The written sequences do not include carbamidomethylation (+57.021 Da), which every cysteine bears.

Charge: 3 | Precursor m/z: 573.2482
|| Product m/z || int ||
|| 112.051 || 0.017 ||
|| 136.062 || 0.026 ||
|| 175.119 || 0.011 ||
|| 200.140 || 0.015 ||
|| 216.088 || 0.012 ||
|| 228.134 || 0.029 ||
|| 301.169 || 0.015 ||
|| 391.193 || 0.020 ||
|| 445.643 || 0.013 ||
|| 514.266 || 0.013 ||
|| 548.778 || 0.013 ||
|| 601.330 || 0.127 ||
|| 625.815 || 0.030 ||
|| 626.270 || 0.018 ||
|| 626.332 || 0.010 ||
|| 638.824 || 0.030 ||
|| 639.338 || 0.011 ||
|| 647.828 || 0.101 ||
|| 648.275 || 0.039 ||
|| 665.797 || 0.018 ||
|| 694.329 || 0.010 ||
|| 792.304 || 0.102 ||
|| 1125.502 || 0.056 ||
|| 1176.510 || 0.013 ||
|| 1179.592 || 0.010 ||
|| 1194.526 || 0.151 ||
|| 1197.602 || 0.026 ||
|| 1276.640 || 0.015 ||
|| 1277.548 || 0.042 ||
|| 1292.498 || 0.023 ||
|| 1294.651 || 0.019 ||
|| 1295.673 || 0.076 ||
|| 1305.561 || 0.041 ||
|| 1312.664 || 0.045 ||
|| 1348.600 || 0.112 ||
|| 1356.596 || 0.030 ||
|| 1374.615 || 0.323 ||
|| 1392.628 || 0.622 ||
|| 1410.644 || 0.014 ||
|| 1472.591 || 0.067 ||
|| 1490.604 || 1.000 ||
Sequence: GGIPTS(+79.97)SRNS(+79.97)PISER
Reliability: 70%
Also possible: GGIPTS(+79.97)S(+79.97)RNSPISER - 15%; anything else - 15%
Neutral mass: 1716.723 Da
Labelled peaks (top candidate): 175.119 is y1+, 200.140 is a3+, 228.134 is b3+, 301.169 is y5++, 391.193 is y3+, 514.266 is y9-H3PO4++, 601.330 is y5+, 1125.502 is y9+, 1194.526 is y10-H3PO4+, 1292.498 is y10+, 1392.628 is y12-H3PO4+, 1472.591 is y12-H2O+, 1490.604 is y12+

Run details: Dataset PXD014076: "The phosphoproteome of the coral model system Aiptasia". The sample comes from Exaiptasia diaphana. Experimental condition: material: whole anemones; extract: TiO2 phosphopeptide enrichment after high pH fractionation. Proteins were digested with trypsin. Where isotope peaks gave a fragment's charge, it was converted to its singly charged m/z.